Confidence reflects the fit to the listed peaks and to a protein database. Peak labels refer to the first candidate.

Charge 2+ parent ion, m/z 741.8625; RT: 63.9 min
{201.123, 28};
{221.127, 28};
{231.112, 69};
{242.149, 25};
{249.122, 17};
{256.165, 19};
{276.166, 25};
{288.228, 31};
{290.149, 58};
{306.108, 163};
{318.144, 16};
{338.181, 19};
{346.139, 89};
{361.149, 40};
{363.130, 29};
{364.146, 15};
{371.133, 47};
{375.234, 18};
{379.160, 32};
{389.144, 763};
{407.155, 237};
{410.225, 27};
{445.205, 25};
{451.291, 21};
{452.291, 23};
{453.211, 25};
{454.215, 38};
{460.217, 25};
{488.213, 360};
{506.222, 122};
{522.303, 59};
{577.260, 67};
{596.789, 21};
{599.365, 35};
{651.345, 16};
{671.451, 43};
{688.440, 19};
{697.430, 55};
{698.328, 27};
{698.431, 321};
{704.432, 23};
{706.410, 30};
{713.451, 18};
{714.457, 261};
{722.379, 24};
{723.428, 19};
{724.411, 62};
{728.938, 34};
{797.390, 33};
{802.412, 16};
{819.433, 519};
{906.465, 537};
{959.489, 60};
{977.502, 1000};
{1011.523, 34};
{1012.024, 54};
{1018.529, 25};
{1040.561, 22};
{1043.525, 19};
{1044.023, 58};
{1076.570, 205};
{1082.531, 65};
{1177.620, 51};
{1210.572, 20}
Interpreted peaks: 276.17 is y2; 375.23 is y3; 522.30 is y4; 651.35 is y5; 722.38 is y6; 819.43 is y7; 410.23 is y7^2; 906.47 is y8; 977.50 is y9; 1076.57 is y10; 1177.62 is y11; 306.11 is b2; 407.16 is b3; 506.22 is b4; 577.26 is b5; 802.41 is y7-17; 959.49 is y9-18; 389.14 is b3-18; 488.21 is b4-18; 379.16 is a3; 201.12 is internal TV; 221.13 is internal FT-28; 231.11 is internal FT-18; 249.12 is internal FT; 445.21 is internal PAEF
Call: [Carbamyl]-DFTVASPAEFVTR, probability 99%
Modified residues: carbamylation on the N-terminus
Molecular formula: C66H99N17O22
Theoretical neutral mass: 1481.7151 Da
Error: -3.1 ppm
Measured neutral mass: 1481.710 Da
Stretches of unproven order: D1-F2, T12-R13

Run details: The sample was taken from Homo sapiens. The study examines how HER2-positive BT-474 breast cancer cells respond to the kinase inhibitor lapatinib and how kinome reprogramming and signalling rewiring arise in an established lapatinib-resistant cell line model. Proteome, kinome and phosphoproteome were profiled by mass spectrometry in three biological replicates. The sample: strain: BT-474; material: cultured breast cancer cells; extract: full proteome, hydrophilic strong anion exchange fractionation; fraction: 9. Cleavage enzyme: trypsin. Method used for fragmentation: HCD.